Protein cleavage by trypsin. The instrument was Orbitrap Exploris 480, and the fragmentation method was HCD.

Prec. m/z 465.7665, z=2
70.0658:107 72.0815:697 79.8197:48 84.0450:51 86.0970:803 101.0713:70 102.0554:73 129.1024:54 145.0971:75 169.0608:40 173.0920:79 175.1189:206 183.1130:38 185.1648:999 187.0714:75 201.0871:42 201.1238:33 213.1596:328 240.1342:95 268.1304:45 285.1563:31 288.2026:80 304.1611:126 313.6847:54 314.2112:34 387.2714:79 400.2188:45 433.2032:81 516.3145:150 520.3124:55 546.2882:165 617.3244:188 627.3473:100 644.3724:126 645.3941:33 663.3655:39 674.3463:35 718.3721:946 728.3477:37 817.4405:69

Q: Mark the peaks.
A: 175.12: y1; 304.16: y2; 433.20: y3; 546.29: y4; 617.32: y5; 718.37: y6; 817.44: y7; 213.16: b2; 400.22: y7-H2O 2+; 185.16: a2; 145.10: internal-TA-CO; 173.09: internal-TA; 183.11: internal-VT-H2O; 201.12: internal-VT; 72.08: V immonium; 84.05: E-H2O immonium; 86.10: L/I immonium; 102.06: E immonium

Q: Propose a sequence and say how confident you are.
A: LVTALEER 0.99

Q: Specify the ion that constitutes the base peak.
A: m/z 185.1648 is labelled a2, which refers to the first 2 residues (LV), charge 1+, minus CO.

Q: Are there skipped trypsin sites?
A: It has none.